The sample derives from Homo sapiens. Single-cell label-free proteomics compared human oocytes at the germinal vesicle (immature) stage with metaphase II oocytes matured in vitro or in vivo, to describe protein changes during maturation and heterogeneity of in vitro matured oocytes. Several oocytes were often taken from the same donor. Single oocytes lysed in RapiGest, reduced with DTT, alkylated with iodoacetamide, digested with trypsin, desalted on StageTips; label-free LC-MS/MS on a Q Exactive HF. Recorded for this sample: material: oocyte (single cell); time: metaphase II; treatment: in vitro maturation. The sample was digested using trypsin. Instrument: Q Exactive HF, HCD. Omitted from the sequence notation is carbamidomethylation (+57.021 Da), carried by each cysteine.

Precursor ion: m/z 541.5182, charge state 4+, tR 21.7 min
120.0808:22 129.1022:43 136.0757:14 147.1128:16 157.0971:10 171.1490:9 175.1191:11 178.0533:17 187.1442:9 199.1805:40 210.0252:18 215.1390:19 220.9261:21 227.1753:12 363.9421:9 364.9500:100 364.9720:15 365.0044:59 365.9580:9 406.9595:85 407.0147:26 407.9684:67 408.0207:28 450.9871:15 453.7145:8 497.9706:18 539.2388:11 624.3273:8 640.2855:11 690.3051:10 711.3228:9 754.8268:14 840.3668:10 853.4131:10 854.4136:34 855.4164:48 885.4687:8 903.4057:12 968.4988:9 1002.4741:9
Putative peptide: GVAFNHEGHLVVTDFNNHR
ID confidence: weak, 60%
Could also be: none close
Neutral mass: 2162.044 Da
Matched peaks:
175.1191 → y1
903.4057 → y7
1002.4741 → y8
157.0971 → b2
129.1022 → a2
120.0808 → immonium F